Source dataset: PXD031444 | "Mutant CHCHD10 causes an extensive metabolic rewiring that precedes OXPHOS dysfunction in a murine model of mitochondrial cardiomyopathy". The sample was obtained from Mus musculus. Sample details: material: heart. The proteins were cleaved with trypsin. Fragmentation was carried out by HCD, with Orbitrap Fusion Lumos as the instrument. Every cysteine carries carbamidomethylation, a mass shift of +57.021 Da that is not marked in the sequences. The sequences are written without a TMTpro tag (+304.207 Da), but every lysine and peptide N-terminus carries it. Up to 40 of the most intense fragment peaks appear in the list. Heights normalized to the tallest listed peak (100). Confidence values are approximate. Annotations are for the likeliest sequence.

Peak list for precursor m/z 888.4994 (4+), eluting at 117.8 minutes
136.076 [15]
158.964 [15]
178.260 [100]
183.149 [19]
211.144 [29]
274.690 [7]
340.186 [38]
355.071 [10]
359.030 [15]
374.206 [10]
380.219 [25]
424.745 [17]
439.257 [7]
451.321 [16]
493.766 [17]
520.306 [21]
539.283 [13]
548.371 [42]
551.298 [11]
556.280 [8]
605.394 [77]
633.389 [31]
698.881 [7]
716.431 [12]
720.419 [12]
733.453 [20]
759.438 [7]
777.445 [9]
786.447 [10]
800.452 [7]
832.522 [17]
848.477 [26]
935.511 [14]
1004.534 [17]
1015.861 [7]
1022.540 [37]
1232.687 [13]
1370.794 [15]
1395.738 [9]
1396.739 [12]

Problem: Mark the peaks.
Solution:
- 451.321: y1 +K
- 548.371: y2 +P
- 274.690: y2²⁺
- 605.394: y3 +G
- 733.453: y4 +Q
- 832.522: y5 +V
- 1370.794: y11
- 520.306: b3 +GSA
- 633.389: b4 +L
- 720.419: b5 +S
- 777.445: b6 +G
- 848.477: b7 +A
- 935.511: b8 +S
- 1022.540: b9 +S
- 1232.687: b11 +PL
- 1395.738: b12 +Y
- 716.431: y4-NH3
- 759.438: b6-H2O
- 1004.534: b9-H2O
- 183.149: int. PL-CO
- 211.144: int. PL
- 340.186: int. PLE
- 374.206: int. PLY
- 439.257: int. PLEV
- 539.283: int. PEAGLA
- 136.076: Imm-Y
- 1396.739: b12 isotope

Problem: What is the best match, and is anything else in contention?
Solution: GSALSGASSPLYPLEVSFLPEAGLAVQGPK (99%)

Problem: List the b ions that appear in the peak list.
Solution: b3, b4, b5, b6, b7, b8, b9, b11 and b12.

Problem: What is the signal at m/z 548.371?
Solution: You are looking at y2 at m/z 548.371, which corresponds to the last 2 residues (PK), charge 1+.